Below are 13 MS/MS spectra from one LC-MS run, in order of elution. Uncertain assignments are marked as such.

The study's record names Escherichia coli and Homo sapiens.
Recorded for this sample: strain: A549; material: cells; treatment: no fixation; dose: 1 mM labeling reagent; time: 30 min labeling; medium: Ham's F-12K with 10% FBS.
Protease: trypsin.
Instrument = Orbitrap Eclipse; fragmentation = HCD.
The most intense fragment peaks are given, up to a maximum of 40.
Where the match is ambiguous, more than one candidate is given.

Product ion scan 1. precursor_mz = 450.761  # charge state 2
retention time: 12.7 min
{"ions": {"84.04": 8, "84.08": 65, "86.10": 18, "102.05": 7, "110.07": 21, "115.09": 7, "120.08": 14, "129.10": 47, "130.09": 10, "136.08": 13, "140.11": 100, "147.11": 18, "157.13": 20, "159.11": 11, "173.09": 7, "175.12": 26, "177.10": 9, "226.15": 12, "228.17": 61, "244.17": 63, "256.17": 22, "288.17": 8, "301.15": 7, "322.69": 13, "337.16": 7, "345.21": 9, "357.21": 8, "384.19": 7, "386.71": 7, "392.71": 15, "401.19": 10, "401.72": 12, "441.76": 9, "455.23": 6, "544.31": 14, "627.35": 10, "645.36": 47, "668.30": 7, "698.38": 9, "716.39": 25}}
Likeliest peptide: K[+56.0262]ATGAATPK
Probability correct: 85%
Elemental formula: C39H69N11O13 | Calculated mass: 899.5076 Da | From protein: Histone H1.4 (H1-4, P10412) | Organism: Homo sapiens | Observed mass: 899.507 Da | Stretches of unproven order: G4-A6
Fragment matches: 84.08 (K-NH3 immonium), 129.10 (y1-H2O), 130.09 (y1-NH3), 147.11 (y1), 157.13 (a1), 173.09 (internal-AT), 226.15 (y2-H2O), 228.17 (a2), 244.17 (y2), 256.17 (b2), 301.15 (internal-ATGA), 345.21 (y3), 357.21 (b3), 441.76 (precursor-H2O++), 544.31 (y6), 627.35 (y7-H2O), 645.36 (y7), 698.38 (y8-H2O), 716.39 (y8)

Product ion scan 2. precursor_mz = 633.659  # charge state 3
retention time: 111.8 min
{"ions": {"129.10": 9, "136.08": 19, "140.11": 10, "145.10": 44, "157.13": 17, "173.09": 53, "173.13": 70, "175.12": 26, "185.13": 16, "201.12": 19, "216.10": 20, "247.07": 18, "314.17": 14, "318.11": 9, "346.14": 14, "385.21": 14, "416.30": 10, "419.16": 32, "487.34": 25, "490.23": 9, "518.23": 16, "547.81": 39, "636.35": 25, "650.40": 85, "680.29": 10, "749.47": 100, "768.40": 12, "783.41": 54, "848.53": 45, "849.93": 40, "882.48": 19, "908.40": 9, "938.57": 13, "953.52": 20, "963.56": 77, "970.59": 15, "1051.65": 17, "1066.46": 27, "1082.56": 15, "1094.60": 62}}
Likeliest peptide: SIYGERFPDENFK[+56.0262]LK
Probability correct: 30%
Next best: SIYGERFPDENFKLK[+56.0262] [5%]
Observed mass: 1897.955 Da
Fragment matches for the leading candidate: 129.10 (y1-H2O), 136.08 (Y immonium), 173.13 (a2), 201.12 (b2), 768.40 (y12++), 849.93 (y13++)

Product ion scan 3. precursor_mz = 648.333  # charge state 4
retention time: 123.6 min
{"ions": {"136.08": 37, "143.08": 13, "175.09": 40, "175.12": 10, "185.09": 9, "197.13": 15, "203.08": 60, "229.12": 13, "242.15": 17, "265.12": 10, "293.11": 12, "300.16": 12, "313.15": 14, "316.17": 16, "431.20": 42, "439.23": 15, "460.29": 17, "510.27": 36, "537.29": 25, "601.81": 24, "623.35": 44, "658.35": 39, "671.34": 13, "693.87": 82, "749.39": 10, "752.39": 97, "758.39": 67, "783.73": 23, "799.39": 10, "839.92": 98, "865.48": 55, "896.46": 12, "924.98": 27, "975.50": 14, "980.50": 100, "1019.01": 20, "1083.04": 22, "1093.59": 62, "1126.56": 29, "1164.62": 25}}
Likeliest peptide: AAVPSGASTGIYEALELRDNDK[+56.0262]TR
Probability correct: 90%
Elemental formula: C110H180N32O40 | Calculated mass: 2589.3035 Da | From protein: Alpha-enolase (ENO1, P06733) | Organism: Homo sapiens | Observed mass: 2589.303 Da | Stretches of unproven order: G6-A7, L17-D21, K22-T23
Fragment matches: 136.08 (Y immonium), 143.08 (b2), 175.12 (y1), 185.09 (internal-PS), 197.13 (internal-VP), 242.15 (b3), 265.12 (internal-YE-CO), 293.11 (internal-YE), 300.16 (internal-DK[+56.0262]), 313.15 (internal-PSGA), 460.29 (y3), 537.29 (y8++), 601.81 (y9++), 658.35 (y10++), 693.87 (y11++), 749.39 (y12-H2O++), 758.39 (y12++), 783.73 (y21+++), 799.39 (b10), 839.92 (y13++), 896.46 (y14++), 924.98 (y15++), 975.50 (y16++), 1019.01 (y17++), 1083.04 (y19++), 1126.56 (y20++)

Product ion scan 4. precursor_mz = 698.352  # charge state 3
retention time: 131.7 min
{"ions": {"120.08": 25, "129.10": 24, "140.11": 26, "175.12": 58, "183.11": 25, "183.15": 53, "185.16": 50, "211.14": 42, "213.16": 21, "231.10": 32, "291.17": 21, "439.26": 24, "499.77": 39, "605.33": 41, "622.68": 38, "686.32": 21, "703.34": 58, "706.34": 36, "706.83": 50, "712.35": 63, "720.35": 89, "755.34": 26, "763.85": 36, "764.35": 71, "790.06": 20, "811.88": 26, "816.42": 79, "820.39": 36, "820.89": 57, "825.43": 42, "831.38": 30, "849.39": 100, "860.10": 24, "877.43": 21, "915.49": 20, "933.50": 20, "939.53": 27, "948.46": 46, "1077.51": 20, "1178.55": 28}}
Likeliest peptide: QK[+56.0262]GADFLVTEVEN[+0.9840]GGSLGSK
Probability correct: 40%
Observed mass: 2092.034 Da
Fragment matches: 120.08 (F immonium), 129.10 (y1-H2O), 291.17 (y3), 499.77 (b9-H2O++), 605.33 (y7), 686.32 (b6-NH3), 703.34 (b6), 720.35 (y8), 816.42 (b7), 831.38 (y9-H2O), 849.39 (y9), 915.49 (b8), 948.46 (y10), 1077.51 (y11), 1178.55 (y12)

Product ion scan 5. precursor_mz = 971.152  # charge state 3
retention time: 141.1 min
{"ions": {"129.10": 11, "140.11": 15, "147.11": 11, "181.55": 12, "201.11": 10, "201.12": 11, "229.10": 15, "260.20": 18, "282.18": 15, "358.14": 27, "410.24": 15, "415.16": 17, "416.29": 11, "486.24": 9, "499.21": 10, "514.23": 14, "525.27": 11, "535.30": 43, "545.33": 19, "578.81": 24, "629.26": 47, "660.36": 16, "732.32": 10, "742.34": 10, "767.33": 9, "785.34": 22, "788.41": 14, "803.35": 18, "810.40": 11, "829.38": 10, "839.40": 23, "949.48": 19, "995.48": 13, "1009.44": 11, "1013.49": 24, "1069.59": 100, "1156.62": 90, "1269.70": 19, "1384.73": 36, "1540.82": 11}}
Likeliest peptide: ATESGAQSAPLPMEGVDISPK[+56.0262]QDEGVLK via the M+1 peak
Probability correct: 90%
Elemental formula: C124H204N32O46S | Calculated mass: 2909.4328 Da | From protein: Peptidyl-prolyl cis-trans isomerase FKBP4 (FKBP4, Q02790) | Organism: Homo sapiens | Observed mass: 2910.434 Da (M+1 peak) | Stretches of unproven order: A1-S8, P10-L11, P12-E14, G15-V16, P20-K21, G25-V26
Fragment matches: 129.10 (y1-H2O), 147.11 (y1), 201.11 (internal-PM-CO), 201.12 (internal-IS), 229.10 (internal-PM), 260.20 (y2), 282.18 (internal-PK[+56.0262]), 358.14 (internal-PME), 410.24 (internal-PK[+56.0262]Q), 415.16 (internal-PMEG), 416.29 (y4), 499.21 (b6-H2O), 514.23 (internal-PMEGV), 525.27 (internal-PK[+56.0262]QD), 535.30 (y9++), 545.33 (y5), 578.81 (y10++), 629.26 (internal-PMEGVD), 660.36 (y6), 732.32 (b8), 785.34 (b9-H2O), 788.41 (y7), 803.35 (b9), 949.48 (y17++), 995.48 (b11-H2O), 1013.49 (b11), 1069.59 (y9), 1156.62 (y10), 1269.70 (y11), 1384.73 (y12), 1540.82 (y14)

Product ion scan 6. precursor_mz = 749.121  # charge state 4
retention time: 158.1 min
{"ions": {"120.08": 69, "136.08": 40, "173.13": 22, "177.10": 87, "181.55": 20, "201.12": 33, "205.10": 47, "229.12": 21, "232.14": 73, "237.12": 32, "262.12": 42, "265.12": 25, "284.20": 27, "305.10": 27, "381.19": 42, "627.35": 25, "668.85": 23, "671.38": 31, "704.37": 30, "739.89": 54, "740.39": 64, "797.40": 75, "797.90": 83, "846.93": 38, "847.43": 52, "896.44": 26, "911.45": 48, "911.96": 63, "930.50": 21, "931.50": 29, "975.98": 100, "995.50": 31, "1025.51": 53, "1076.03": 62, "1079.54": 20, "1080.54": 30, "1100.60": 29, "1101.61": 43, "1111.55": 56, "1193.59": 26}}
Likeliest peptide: GFGFVTYATVEEVDAAMNARPHK[+56.0262]VDGR
Probability correct: 85%
Elemental formula: C132H201N37O41S | Calculated mass: 2992.4501 Da | Observed mass: 2992.455 Da | Stretches of unproven order: G1-F2, F4-Y7, M17-D25, G26-R27
Fragment matches: 120.08 (F immonium), 136.08 (Y immonium), 173.13 (internal-VT-CO), 177.10 (a2), 201.12 (internal-VT), 205.10 (b2), 229.12 (internal-VE), 232.14 (y2), 237.12 (internal-TY-CO), 262.12 (b3), 265.12 (internal-TY), 284.20 (internal-K[+56.0262]V), 668.85 (y11++), 704.37 (y12++), 739.89 (y13++), 740.39 (y13++ 13C), 797.40 (y14++), 797.90 (y14++ 13C), 846.93 (y15++), 847.43 (y15++ 13C), 911.45 (y16++), 911.96 (y16++ 13C), 975.98 (y17++), 1025.51 (y18++), 1076.03 (y19++), 1111.55 (y20++)

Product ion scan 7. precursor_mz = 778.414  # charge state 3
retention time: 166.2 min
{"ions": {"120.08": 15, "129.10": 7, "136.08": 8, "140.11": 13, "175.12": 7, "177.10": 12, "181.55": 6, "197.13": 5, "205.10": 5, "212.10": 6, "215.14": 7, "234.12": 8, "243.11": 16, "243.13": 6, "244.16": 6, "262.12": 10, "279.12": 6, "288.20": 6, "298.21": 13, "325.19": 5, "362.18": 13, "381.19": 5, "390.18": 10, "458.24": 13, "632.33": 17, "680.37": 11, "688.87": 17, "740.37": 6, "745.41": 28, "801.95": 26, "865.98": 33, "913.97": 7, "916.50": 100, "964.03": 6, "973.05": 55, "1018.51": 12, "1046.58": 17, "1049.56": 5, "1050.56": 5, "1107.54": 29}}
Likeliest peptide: LK[+56.0262]LEAELGNMQGLVEDFKNK via the M+1 peak
Probability correct: 40%
Observed mass: 2332.220 Da (M+1 peak)
Fragment matches: 120.08 (F immonium), 129.10 (y1-H2O), 298.21 (b2), 740.37 (y13++), 1049.56 (y9), 1050.56 (y9 13C)

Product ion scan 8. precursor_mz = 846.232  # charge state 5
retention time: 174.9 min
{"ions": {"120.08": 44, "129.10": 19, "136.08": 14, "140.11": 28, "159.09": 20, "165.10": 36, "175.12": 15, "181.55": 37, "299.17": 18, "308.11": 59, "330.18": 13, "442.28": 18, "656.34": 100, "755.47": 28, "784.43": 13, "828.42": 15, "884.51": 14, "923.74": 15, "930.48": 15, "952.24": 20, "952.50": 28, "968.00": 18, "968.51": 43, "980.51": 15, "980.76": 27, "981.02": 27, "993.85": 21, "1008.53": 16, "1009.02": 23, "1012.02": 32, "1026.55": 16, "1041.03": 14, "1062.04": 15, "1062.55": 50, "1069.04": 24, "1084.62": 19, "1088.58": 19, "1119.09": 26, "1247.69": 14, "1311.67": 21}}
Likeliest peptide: FC[+57.0215]LDN[+0.9840]GAK[+56.0262]SVVLMSHLGRPDGVPMPDKYSLEPVAVELK via the M+1 peak
Probability correct: 40%
Observed mass: 4226.124 Da (M+1 peak)
Fragment matches: 120.08 (F immonium), 129.10 (y1-H2O), 136.08 (Y immonium), 308.11 (b2), 755.47 (y7), 884.51 (y8), 1026.55 (y28+++), 1084.62 (y10), 1088.58 (y30+++), 1247.69 (y11)

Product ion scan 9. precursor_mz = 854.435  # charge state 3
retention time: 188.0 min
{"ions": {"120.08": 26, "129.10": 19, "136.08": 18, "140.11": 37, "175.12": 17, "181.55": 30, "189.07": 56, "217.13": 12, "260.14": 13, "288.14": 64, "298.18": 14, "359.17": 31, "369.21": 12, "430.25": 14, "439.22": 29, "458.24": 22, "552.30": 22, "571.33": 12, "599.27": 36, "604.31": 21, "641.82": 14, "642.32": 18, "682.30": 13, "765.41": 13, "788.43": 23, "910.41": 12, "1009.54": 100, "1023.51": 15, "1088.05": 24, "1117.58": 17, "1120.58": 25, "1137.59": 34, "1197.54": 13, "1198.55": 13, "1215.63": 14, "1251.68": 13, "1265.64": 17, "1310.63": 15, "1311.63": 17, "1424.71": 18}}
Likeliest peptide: MGVVEC[+57.0215]AK[+57.0215]HELLQPFNVLYEK
Probability correct: 55%
Next best: MGVVEC[+57.0215]AKH[+57.0215]ELLQPFNVLYEK [10%]; MGVVEC[+57.0215]AKHE[+57.0215]LLQPFNVLYEK [5%]
Observed mass: 2560.283 Da
Fragment matches for the leading candidate: 120.08 (F immonium), 129.10 (y1-H2O), 136.08 (Y immonium), 189.07 (b2), 260.14 (a3), 288.14 (b3), 359.17 (internal-PFN), 439.22 (y3), 458.24 (internal-PFNV), 552.30 (y4), 571.33 (internal-PFNVL), 765.41 (y6), 1009.54 (y8), 1023.51 (y16++), 1088.05 (y17++), 1120.58 (y9-NH3), 1137.59 (y9), 1198.55 (b10), 1215.63 (y20++), 1311.63 (b11), 1424.71 (b12)

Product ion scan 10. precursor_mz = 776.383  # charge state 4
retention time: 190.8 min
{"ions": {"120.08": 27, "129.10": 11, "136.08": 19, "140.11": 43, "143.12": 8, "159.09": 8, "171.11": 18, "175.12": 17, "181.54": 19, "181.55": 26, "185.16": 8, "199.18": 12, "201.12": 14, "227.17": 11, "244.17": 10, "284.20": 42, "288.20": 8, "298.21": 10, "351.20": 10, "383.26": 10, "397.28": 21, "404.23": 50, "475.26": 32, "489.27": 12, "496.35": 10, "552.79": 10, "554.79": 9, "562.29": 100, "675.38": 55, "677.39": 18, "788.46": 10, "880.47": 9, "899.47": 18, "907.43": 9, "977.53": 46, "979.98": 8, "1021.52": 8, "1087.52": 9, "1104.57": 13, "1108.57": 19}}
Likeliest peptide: VAILVDDMADTC[+57.0215]GTIC[+57.0215]HAADK[+56.0262]LLSAGATR via the M+1 peak
Probability correct: 40%
Observed mass: 3101.503 Da (M+1 peak)
Fragment matches: 143.12 (a2), 171.11 (b2), 175.12 (y1), 199.18 (internal-IL-CO), 201.12 (internal-LS), 227.17 (internal-IL), 284.20 (b3), 298.21 (internal-K[+56.0262]L), 397.28 (b4), 404.23 (y4), 475.26 (y5), 496.35 (b5), 562.29 (y6), 675.38 (y7), 788.46 (y8), 899.47 (y17++), 1087.52 (y20++)

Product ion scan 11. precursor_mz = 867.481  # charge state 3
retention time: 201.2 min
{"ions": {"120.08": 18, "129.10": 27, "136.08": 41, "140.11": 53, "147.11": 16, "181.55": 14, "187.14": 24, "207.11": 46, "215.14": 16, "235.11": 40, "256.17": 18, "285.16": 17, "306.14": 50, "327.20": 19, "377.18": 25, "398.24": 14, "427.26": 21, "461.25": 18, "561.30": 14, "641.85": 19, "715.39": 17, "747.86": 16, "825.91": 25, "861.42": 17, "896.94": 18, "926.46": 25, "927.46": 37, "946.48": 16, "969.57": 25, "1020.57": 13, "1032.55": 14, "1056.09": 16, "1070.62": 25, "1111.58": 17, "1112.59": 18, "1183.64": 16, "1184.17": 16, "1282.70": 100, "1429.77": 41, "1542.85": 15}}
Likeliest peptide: AYAALAALEK[+56.0262]LFPDTPLALDANKK
Probability correct: 35%
Observed mass: 2599.421 Da
Fragment matches: 120.08 (F immonium), 129.10 (y1-H2O), 136.08 (Y immonium), 147.11 (y1), 207.11 (a2), 235.11 (b2), 256.17 (internal-AAL), 306.14 (b3), 327.20 (internal-AALA), 377.18 (b4), 427.26 (internal-LEK[+56.0262]), 561.30 (b6), 641.85 (y12++), 715.39 (y13++), 969.57 (y9), 1020.57 (y18++), 1056.09 (y19++), 1070.62 (y10), 1282.70 (y12), 1429.77 (y13), 1542.85 (y14)

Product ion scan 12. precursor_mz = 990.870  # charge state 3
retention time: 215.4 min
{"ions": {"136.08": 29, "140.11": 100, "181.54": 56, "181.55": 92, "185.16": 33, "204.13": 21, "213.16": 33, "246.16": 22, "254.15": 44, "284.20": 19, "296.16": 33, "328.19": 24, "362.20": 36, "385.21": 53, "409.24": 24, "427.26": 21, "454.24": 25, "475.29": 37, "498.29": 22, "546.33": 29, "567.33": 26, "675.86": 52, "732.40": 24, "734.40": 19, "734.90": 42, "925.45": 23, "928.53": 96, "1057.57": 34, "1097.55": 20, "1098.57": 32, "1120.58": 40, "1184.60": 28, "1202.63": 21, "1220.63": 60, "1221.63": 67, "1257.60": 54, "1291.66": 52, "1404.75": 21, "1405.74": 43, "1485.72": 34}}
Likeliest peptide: VIADNVK[+56.0262]DWSK[+56.0262]VVLAYEPVWAIGTGK
Probability correct: 70%
Observed mass: 2969.588 Da
Fragment matches: 136.08 (Y immonium), 185.16 (a2), 204.13 (y2), 213.16 (b2), 284.20 (b3), 362.20 (y4), 454.24 (internal-PVWA), 475.29 (y5), 546.33 (y6), 567.33 (internal-PVWAI), 675.86 (b11-H2O++), 732.40 (y7), 734.40 (b12++), 928.53 (y9), 1057.57 (y10), 1184.60 (b10), 1220.63 (y11), 1221.63 (y11 13C), 1291.66 (y12), 1404.75 (y13)

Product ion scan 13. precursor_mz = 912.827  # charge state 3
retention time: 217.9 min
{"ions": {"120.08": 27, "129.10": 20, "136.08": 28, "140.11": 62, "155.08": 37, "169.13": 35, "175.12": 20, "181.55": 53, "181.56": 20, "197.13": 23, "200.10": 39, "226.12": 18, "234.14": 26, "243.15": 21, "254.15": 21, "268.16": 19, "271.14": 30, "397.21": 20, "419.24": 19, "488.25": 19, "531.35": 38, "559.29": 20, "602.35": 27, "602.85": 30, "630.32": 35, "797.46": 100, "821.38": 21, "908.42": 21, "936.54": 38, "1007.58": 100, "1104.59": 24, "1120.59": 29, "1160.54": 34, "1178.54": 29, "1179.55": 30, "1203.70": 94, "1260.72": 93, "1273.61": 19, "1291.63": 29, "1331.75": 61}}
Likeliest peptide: AGAAPYVQAFDSLLAGPVAEYLK[+56.0262]ISK via the M+1 peak
Probability correct: 40%
Observed mass: 2735.459 Da (M+1 peak)
Fragment matches: 120.08 (F immonium), 129.10 (y1-H2O), 136.08 (Y immonium), 155.08 (internal-GP), 169.13 (internal-PV-CO), 197.13 (internal-PV), 200.10 (b3), 226.12 (internal-AGP), 234.14 (y2), 243.15 (a4), 254.15 (internal-GPV), 268.16 (internal-PVA), 271.14 (b4), 397.21 (internal-PVAE), 488.25 (internal-PYVQ), 531.35 (y4), 559.29 (internal-PYVQA), 602.35 (y10++), 602.85 (y10++ 13C), 630.32 (b7), 936.54 (y7), 1007.58 (y8), 1160.54 (b12-H2O), 1178.54 (b12), 1179.55 (b12 13C), 1203.70 (y10), 1260.72 (y11), 1273.61 (b13-H2O), 1291.63 (b13), 1331.75 (y12)